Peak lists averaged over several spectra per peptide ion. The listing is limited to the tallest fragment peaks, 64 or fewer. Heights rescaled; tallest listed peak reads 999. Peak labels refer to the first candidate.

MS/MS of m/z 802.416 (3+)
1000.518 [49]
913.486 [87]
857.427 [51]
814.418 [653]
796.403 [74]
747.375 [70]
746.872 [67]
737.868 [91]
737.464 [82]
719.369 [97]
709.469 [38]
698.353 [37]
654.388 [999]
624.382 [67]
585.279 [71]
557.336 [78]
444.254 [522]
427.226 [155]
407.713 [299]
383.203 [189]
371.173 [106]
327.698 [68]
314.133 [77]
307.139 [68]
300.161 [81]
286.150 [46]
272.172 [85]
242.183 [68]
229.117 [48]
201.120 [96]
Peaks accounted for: 242.183: b2, 286.150: internal-VW, 327.698: y6^2+, 371.173: internal-C(cam)PL, 383.203: internal-PVW, 407.713: y7^2+, 427.226: y4-17, 444.254: y4, 557.336: y5, 624.382: b5, 654.388: y6, 709.469: a6, 737.464: b6, 737.868: b13-18^2+, 746.872: b13^2+, 747.375: b13^2+ 13C, 796.403: b14^2+, 814.418: y7, 913.486: y8, 1000.518: y9
Likeliest peptide: KLPVWIFSGDFDSVC(cam)PLPATR (prob. 0.90)
Molecular formula: C112H169N27O30S; Share of listed intensity explained: 84%; Order not shown by the fragments: K1-L2, P3-W5, F7-D12, P18-R21

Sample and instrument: The specimen is from Zea mays. Fragmentation by CID.